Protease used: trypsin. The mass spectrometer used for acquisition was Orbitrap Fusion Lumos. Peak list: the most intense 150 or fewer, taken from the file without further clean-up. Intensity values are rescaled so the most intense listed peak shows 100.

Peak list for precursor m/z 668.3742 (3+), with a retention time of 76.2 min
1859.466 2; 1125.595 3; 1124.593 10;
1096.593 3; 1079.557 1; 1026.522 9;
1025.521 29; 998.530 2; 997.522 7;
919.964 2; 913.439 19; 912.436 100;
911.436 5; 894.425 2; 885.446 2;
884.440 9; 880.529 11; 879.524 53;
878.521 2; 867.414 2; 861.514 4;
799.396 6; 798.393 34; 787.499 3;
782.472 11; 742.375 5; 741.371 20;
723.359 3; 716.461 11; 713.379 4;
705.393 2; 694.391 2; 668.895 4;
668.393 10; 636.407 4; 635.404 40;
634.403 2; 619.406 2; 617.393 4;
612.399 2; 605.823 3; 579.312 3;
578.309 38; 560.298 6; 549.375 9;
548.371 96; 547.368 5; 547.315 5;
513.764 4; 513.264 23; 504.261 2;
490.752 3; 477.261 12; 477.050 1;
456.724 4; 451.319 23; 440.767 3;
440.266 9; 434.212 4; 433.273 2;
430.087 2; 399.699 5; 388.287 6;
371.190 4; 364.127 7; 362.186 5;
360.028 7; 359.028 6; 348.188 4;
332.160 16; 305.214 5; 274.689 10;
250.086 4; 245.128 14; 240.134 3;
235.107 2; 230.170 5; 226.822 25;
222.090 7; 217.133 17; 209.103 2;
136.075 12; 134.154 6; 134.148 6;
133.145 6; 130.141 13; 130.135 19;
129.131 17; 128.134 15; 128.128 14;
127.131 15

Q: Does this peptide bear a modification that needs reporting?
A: Yes, namely a TMTpro tag on the N-terminus and a TMTpro tag on K13.

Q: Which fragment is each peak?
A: 127.13 reporter ion | 128.13 reporter ion | 128.13 reporter ion | 129.13 reporter ion | 130.14 reporter ion | 130.14 reporter ion | 133.15 reporter ion | 134.15 reporter ion | 134.15 reporter ion | 136.08 imm Y | 217.13 int PF-CO | 235.11 int FS | 245.13 int PF | 274.69 y2++ | 305.21 intact tag | 332.16 int PFS | 440.27 y5++ | 440.77 y5++ isotope | 451.32 y1 | 477.26 b2 | 548.37 y2 | 549.38 y2 isotope | 560.30 b3-H2O | 578.31 b3 | 579.31 b3 isotope | 617.39 y3-H2O | 635.40 y3 | 636.41 y3 isotope | 713.38 a4 | 723.36 b4-H2O | 741.37 b4 | 742.38 b4 isotope | 782.47 y4 | 798.39 b5 | 799.40 b5 isotope | 861.51 y5-H2O | 879.52 y5 | 880.53 y5 isotope | 884.44 a6 | 885.45 a6 isotope | 894.43 b6-H2O | 912.44 b6 | 913.44 b6 isotope | 997.52 a7 | 998.53 a7 isotope | 1025.52 b7 | 1026.52 b7 isotope | 1096.59 a8 | 1124.59 b8 | 1125.60 b8 isotope

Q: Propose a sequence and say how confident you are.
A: {"[+304.2071]-GDTYGNLVPFSPK[+304.2071]": 0.99}

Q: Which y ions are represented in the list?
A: y1, y2, y3, y4 and y5.

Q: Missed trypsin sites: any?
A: None were missed.

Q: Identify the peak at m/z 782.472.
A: m/z 782.472 = y4; the last 4 residues (FSPK), charge 1+.